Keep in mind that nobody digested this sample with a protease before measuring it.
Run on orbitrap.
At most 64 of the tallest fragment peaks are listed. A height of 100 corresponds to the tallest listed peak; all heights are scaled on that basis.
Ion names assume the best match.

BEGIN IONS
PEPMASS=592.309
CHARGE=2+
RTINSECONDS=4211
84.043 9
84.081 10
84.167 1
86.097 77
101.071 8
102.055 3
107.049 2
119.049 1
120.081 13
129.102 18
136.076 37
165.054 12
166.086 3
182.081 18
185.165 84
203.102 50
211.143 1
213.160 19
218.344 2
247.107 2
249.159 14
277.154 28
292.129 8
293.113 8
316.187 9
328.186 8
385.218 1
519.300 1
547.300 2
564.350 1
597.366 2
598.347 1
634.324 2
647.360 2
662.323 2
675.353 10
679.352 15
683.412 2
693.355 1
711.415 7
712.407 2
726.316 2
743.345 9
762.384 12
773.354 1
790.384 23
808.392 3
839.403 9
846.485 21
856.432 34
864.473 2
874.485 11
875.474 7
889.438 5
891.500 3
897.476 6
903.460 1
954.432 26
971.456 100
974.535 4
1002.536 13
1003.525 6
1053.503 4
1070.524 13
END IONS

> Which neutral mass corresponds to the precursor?
By the relation M = (m/z − 1.00728) × 2, M is 1182.603 Da.

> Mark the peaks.
y1 +Y at 182.081, y5 at 743.345, y6 +L at 856.432, y7 +D at 971.456, y8 +V at 1070.524, b2 +LV at 213.160, b3 +D at 328.186, b5 +LR at 597.366, b6 +N at 711.415, b7 +Y at 874.485, b8 +Q at 1002.536, y2-H2O at 292.129, y2-NH3 at 293.113, y5-NH3 at 726.316, y6-NH3 at 839.403, y7-NH3 at 954.432, y8-NH3 at 1053.503, a2 at 185.165, a7 at 846.485, a8 at 974.535, int. DLR at 385.218, int. LRNY at 547.300, Q-NH3 immonium at 84.043, L/I immonium at 86.097, Q immonium at 101.071, Y immonium at 136.076

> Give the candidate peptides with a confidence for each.
- LVDLRNYQY (99%)